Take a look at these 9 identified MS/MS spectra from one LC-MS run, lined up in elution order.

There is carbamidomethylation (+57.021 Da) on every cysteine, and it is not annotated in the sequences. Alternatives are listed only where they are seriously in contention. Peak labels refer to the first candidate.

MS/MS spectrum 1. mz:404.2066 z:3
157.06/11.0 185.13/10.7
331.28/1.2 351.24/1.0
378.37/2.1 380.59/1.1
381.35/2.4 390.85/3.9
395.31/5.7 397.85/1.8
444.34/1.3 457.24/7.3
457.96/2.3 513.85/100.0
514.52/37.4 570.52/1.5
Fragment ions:
y8^2+	513.85
a2 or y1-18	157.06
b2	185.13
y7^2+	457.24
b4-18	395.31
y6-18^2+	390.85
Best candidate: AILDEHLEDR, 90%
Share of listed intensity explained: 73%
Precursor neutral mass: 1209.598 Da

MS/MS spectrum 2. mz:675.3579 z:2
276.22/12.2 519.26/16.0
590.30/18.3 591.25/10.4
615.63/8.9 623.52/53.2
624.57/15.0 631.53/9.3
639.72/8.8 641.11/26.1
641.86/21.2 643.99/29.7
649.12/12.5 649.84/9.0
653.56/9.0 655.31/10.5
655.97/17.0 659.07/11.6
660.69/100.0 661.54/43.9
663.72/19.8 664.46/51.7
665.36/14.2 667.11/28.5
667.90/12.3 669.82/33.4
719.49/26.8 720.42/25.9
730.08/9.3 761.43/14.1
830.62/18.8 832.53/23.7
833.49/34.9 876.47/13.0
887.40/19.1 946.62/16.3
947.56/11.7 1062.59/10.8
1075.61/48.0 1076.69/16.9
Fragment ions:
y6	719.49
y7	832.53
y5	590.30
y4	519.26
b2	276.22
b5	631.53
Best candidate: FKEILEATENR, 90%
Share of listed intensity explained: 12%
Precursor neutral mass: 1348.701 Da

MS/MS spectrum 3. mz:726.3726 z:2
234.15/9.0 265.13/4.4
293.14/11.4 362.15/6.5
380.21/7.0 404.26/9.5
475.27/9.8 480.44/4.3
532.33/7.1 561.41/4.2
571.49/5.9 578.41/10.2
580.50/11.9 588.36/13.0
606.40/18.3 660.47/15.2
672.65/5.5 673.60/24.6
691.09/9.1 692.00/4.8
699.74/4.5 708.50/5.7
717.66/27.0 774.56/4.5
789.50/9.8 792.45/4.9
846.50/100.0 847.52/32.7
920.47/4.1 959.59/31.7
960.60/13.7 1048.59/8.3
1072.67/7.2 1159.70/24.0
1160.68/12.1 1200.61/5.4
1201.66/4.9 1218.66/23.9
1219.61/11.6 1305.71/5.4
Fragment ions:
y8	846.50
y8 iso1	847.52
y9	959.59
parent-18^2+	717.66
y11	1159.70
b11	1218.66
b5	606.40
y6	660.47
y9 iso1	960.60
b5-18	588.36
y11 iso1	1160.68
y11^2+	580.50
b11 iso1	1219.61
b2	293.14
a5	578.41
y7	789.50
b4-18	475.27
y4	404.26
y2	234.15
b9	1048.59
y10	1072.67
y5	532.33
b3	380.21
b3-18	362.15
y11-18^2+	571.49
b11-18	1200.61
b12	1305.71
b7	792.45
b7-18	774.56
a2	265.13
y9^2+	480.44
b8	920.47
Best candidate: YESLLGEQQGISK, 99%
Share of listed intensity explained: 88%
Precursor neutral mass: 1450.731 Da

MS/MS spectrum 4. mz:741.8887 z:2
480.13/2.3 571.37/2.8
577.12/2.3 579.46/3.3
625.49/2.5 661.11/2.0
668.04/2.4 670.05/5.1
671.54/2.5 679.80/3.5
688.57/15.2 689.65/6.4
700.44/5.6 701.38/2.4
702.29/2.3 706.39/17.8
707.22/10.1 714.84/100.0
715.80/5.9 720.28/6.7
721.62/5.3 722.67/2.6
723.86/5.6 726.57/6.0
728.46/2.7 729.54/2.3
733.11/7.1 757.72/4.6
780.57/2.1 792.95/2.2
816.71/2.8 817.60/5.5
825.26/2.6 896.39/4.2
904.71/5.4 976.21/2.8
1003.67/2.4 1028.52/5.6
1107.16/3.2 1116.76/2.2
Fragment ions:
b6	726.57
y8	700.44
y10	904.71
y9	757.72
b5	579.46
y8 iso1	701.38
y11	1003.67
y12	1116.76
Best candidate: HNDIVFGIGPAGTGK, 90%
Share of listed intensity explained: 11%
Precursor neutral mass: 1481.763 Da

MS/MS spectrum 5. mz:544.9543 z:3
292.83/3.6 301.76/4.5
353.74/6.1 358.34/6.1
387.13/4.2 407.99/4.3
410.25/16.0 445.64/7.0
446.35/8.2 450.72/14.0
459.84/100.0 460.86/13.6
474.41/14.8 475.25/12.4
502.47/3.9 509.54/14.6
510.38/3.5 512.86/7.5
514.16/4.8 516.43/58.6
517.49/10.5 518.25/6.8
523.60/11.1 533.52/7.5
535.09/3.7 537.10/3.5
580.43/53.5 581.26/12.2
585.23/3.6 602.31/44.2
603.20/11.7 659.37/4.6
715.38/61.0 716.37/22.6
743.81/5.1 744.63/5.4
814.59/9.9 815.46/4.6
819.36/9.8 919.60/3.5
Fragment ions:
b10^2+	459.84
y6	715.38
b11^2+	516.43
b12^2+	580.43
y5	602.31
y6 iso1	716.37
b9^2+	410.25
y4	474.41
b10-18^2+	450.72
y5 iso1	603.20
y7	814.59
b9	819.36
y9^2+	512.86
y6^2+	358.34
b8^2+	353.74
b15^2+	743.81
y7 iso1	815.46
y5^2+	301.76
Best candidate: GHGGWGGPLVIQPTEK, 90%
Share of listed intensity explained: 75%
Precursor neutral mass: 1631.841 Da

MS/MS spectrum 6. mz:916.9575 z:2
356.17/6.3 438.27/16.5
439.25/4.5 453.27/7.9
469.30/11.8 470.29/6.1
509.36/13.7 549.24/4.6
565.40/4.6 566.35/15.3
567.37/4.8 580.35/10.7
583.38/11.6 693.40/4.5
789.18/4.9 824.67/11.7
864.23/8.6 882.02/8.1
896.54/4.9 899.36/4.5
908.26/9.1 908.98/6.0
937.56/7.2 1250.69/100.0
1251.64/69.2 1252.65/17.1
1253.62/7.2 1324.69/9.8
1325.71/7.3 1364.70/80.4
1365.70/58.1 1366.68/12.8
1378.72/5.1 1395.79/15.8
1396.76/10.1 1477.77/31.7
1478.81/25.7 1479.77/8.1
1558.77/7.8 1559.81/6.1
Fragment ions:
y11	1250.69
y12	1364.70
y11 iso1	1251.64
y12 iso1	1365.70
y13	1477.77
y13 iso1	1478.81
y3	438.27
b14	1395.79
b6-17	566.35
y4	509.36
b5	469.30
y15^2+	824.67
b6	583.38
y5	580.35
b14 iso1	1396.76
b13	1324.69
parent-18^2+	908.26
b13 iso1	1325.71
y8	937.56
b12	1253.62
b4	356.17
b14-17	1378.72
y14^2+	789.18
b9	896.54
b6-17 iso1	567.37
b6-18	565.40
y6	693.40
y3 iso1	439.25
Best candidate: GQAVINPTDDELAAYQK, 99%
Share of listed intensity explained: 85%
Precursor neutral mass: 1831.900 Da

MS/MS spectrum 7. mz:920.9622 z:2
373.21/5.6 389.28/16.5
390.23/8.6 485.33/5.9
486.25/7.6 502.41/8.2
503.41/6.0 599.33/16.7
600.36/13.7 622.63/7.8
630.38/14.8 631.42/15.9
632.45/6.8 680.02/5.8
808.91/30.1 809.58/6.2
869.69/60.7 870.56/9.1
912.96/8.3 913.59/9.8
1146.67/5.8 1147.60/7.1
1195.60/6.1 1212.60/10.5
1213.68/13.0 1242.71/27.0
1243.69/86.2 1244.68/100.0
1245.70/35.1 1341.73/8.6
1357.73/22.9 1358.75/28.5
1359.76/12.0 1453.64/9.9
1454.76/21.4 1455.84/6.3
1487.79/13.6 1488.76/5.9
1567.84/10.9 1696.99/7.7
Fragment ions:
y11	1242.71
b5	599.33
y3	389.28
y5	630.38
y4	502.41
Best candidate: LIEENPDDDAVQILEK, 90%
Share of listed intensity explained: 12%
Precursor neutral mass: 1839.910 Da

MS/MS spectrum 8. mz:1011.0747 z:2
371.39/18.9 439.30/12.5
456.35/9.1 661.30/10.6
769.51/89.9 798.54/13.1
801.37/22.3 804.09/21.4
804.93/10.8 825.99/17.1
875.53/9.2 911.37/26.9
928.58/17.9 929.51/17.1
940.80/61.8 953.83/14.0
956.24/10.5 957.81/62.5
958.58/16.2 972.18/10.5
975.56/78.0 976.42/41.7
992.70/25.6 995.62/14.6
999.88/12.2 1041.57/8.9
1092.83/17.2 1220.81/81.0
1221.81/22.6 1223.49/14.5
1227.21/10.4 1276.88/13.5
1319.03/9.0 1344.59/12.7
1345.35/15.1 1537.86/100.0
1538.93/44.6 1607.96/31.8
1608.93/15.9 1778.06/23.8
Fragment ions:
y15	1537.86
y15^2+	769.51
y12	1220.81
y15 iso1	1538.93
y9	911.37
y10-18	992.70
b18	1778.06
y12 iso1	1221.81
b8	801.37
b4	371.39
b11-18	1092.83
y16^2+	825.99
y8	798.54
y7	661.30
a5	456.35
Best candidate: ISGLLPGYPLVLHGSSSVPK, 90%
Share of listed intensity explained: 49%
Precursor neutral mass: 2020.135 Da

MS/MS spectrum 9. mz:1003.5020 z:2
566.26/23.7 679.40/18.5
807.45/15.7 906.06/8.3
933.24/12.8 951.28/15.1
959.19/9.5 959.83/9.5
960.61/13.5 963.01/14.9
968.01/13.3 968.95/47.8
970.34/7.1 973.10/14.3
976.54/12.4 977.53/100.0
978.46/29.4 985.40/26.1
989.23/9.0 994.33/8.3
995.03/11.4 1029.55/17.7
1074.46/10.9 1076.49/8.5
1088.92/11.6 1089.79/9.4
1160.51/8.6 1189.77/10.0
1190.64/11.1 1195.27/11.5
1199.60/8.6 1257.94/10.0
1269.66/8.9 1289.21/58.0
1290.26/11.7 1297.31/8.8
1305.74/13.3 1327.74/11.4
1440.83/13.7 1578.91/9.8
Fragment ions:
y9	977.53
y9 iso1	978.46
y5	566.26
y6	679.40
b9	1029.55
y7	807.45
b13	1440.83
y12	1305.74
b12	1327.74
y11	1190.64
y14	1578.91
b11	1199.60
y10	1076.49
parent-18^2+	994.33
Best candidate: NLAESWDNVGLQIGSFQK, 90%
Share of listed intensity explained: 43%
Precursor neutral mass: 2004.989 Da

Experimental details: The sample was prepared from Eubacterium limosum. Sample details: strain: ATCC 8486; material: cells; medium: defined medium with 50 mM proline betaine; treatment: growth substrate proline betaine. Digested with trypsin. Analysis was carried out on Orbitrap Fusion. Fragment masses are of low resolution, good to about 0.5 m/z.